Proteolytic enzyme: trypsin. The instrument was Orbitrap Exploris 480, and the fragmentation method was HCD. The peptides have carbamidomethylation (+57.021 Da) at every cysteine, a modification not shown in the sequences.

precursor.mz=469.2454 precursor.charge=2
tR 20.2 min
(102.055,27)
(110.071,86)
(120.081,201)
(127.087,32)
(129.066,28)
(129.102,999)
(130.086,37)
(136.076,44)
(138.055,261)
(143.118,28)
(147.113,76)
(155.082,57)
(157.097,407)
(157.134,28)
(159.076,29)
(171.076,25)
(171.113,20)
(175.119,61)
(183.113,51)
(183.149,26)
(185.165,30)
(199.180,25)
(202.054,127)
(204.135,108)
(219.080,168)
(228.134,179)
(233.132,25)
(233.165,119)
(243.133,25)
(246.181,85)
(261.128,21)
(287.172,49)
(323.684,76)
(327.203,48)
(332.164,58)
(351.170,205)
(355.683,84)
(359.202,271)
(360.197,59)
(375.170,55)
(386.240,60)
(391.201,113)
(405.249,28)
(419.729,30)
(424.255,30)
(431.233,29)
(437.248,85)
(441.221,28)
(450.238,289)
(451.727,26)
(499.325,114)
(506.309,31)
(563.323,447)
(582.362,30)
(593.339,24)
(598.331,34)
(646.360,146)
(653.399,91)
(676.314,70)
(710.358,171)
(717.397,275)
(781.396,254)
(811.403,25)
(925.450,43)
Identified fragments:
147.113	y1
204.135	y2
351.170	y3
450.238	y4
563.323	y5
710.358	y6
355.683	y6 2+
781.396	y7
391.201	y7 2+
157.097	b2
228.134	b3
375.170	b4
130.086	y1-NH3
287.172	y3-CH4SO
386.240	y4-CH4SO
499.325	y5-CH4SO
646.360	y6-CH4SO
323.684	y6-CH4SO 2+
717.397	y7-CH4SO
359.202	y7-CH4SO 2+
424.255	b5-CH4SO
129.102	a2
437.248	precursor-CH4SO 2+
143.118	int(VA-CO)
171.113	int(VA)
219.080	int(AM[Oxidation])
233.132	int(M[Oxidation]I-CO)
261.128	int(M[Oxidation]I)
332.164	int(AM[Oxidation]I)
360.197	int(M[Oxidation]IV)
431.233	int(VAM[Oxidation]I)
Call: GVAM[Oxidation]IVM[Oxidation]GK (near certain)
Chemical formula: C39H72N10O12S2 | Calculated mass: 936.4773 Da | Bonds covered: 7 of 8 | Residues the ladder does not order: G1-V2